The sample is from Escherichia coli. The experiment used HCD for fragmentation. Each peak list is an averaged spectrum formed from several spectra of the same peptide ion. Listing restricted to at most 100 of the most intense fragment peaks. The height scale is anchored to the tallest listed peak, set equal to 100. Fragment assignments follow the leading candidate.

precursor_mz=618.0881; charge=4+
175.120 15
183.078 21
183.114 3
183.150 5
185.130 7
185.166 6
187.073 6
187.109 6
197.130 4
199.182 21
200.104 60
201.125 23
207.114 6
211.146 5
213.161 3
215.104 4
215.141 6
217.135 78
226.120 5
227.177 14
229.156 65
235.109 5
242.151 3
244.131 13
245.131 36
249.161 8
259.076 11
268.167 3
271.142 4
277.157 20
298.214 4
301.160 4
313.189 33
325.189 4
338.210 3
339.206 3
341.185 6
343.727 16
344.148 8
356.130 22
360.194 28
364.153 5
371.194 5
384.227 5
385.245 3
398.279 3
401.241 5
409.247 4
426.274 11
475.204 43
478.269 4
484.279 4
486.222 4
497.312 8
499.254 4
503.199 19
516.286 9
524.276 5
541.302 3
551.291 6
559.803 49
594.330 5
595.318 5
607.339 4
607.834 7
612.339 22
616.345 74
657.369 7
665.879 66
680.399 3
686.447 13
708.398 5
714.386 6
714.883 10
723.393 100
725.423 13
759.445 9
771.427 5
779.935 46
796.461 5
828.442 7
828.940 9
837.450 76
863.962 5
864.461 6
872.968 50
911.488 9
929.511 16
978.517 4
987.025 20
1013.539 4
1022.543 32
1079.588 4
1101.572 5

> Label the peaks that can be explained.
[(175.120, "y1 +R"), (686.447, "y5"), (343.727, "y5++"), (401.241, "y6++ +D"), (516.286, "y8++ +TE"), (559.803, "y9++ +S"), (616.345, "y10++ +L"), (665.879, "y11++ +V"), (723.393, "y12++ +D"), (779.935, "y13++ +L"), (837.450, "y14++ +D"), (872.968, "y15++ +A"), (929.511, "y16++ +L"), (987.025, "y17++ +D"), (1022.543, "y18++ +A"), (200.104, "b2 +AQ"), (313.189, "b3 +L"), (426.274, "b4 +L"), (497.312, "b5 +A"), (612.339, "b6 +D"), (725.423, "b7 +L"), (796.461, "b8 +A"), (911.488, "b9 +D"), (1101.572, "y9-NH3"), (551.291, "y9-NH3++"), (607.339, "y10-H2O++"), (607.834, "y10-NH3++"), (657.369, "y11-NH3++"), (714.386, "y12-H2O++"), (714.883, "y12-NH3++"), (771.427, "y13-NH3++"), (828.442, "y14-H2O++"), (828.940, "y14-NH3++"), (863.962, "y15-H2O++"), (864.461, "y15-NH3++"), (978.517, "y17-NH3++"), (183.078, "b2-NH3"), (409.247, "b4-NH3"), (594.330, "b6-H2O"), (595.318, "b6-NH3"), (708.398, "b7-NH3"), (398.279, "a4"), (183.114, "internal LS-H2O"), (185.130, "internal LA"), (185.166, "internal VL-CO"), (187.073, "internal AD"), (187.109, "internal DV-CO"), (199.182, "internal LL-CO"), (201.125, "internal LS"), (213.161, "internal VL"), (215.104, "internal DV"), (227.177, "internal LL"), (242.151, "internal QL"), (298.214, "internal LLA"), (344.148, "internal DLD"), (371.194, "internal ADLA")]

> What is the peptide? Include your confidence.
  AQLLADLADLDVLSTEDLKNRR, 0.99

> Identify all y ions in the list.
y1, y5, y6, y8, y9, y10, y11, y12, y13, y14, y15, y16, y17 and y18.

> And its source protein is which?
Acetyl-coenzyme A carboxylase carboxyl transferase subunit alpha (accA, P0ABD5), residues 288 to 309.

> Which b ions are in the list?
b2, b3, b4, b5, b6, b7, b8 and b9.